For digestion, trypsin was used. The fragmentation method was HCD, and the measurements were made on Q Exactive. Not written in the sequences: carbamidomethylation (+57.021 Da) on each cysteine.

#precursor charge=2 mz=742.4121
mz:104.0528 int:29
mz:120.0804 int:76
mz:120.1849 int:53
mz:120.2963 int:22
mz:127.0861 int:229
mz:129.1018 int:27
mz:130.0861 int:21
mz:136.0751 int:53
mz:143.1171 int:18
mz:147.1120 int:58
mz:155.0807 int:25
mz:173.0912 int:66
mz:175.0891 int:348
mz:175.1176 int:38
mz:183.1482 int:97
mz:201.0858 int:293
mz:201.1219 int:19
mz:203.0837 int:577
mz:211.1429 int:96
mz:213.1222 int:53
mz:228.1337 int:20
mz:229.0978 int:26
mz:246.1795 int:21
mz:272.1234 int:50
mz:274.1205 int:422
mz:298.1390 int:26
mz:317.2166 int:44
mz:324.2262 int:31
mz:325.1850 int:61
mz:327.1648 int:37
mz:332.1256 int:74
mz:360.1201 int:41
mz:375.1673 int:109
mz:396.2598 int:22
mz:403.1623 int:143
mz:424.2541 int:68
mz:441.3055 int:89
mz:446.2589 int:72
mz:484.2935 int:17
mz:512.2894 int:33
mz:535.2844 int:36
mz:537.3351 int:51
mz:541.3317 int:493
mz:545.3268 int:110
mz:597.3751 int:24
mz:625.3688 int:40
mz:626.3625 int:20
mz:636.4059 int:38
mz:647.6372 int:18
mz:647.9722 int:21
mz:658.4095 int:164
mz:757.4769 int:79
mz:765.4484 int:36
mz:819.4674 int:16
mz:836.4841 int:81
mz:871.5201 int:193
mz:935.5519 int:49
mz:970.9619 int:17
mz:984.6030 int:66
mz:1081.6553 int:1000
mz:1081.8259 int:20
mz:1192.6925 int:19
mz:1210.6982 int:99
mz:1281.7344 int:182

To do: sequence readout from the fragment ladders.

The precursor m/z of 742.4121 at charge 2+ translates to a neutral mass of 1482.810 Da.

y series, read from the C-terminus, starting from water plus a proton (19.018):
y1 147.1120: +128.0942 = K
y2 246.1795: +99.0675 = V
y3 317.2166: +71.0371 = A
y4 446.2589: +129.0423 = E
y5 545.3268: +99.0679 = V
y6 658.4095: +113.0827 = L/I
y7 757.4769: +99.0674 = V
y8 871.5201: +114.0432 = N
y9 984.6030: +113.0829 = L/I
y10 1081.6553: +97.0523 = P
y11 1210.6982: +129.0429 = E
y12 1281.7344: +71.0362 = A
Whole peptide (MH+) minus the last y ion: 202.08 = possibly A + M, or T + T (order not shown)

With a proton (1.007) as the starting point, the b ladder from the N-terminus reads:
b2 203.0837: +202.0764 = possibly A + M, or D + S, or T + T (order not shown)
b3 274.1205: +71.0368 = A
b4 403.1623: +129.0418 = E

Result: <gap 202.0764>AEPLNVLVEAVK, incomplete where a mass is shown. Leu and Ile weigh the same, so both are written L.

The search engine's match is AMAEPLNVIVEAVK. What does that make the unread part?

The gap of 202.0764 is AM, calculated 202.078.
The peptide's calculated mass is 1482.812 Da.

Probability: 0.99
Ion assignments: immonium M (104.0528), y1-H2O (129.1018), y1-NH3 (130.0861), y1 (147.1120), int(AE-CO) (173.0912), a2 (175.0891), int(PL-CO) (183.1482), int(AE) (201.0858), b2 (203.0837), int(PL) (211.1429), int(LN) (228.1337), y2 (246.1795), b3 (274.1205), int(AEP) (298.1390), y3 (317.2166), int(PLN) (325.1850), int(MAE) (332.1256), a4 (375.1673), b4 (403.1623), int(PLNV) (424.2541), y4 (446.2589), y9-NH3++ (484.2935), int(PLNVI) (537.3351), y10++ (541.3317), y5 (545.3268), int(PLNVIV) (636.4059), y6 (658.4095), y7 (757.4769), y8 (871.5201), y9 (984.6030), y10 (1081.6553), y11-H2O (1192.6925), y11 (1210.6982), y12 (1281.7344)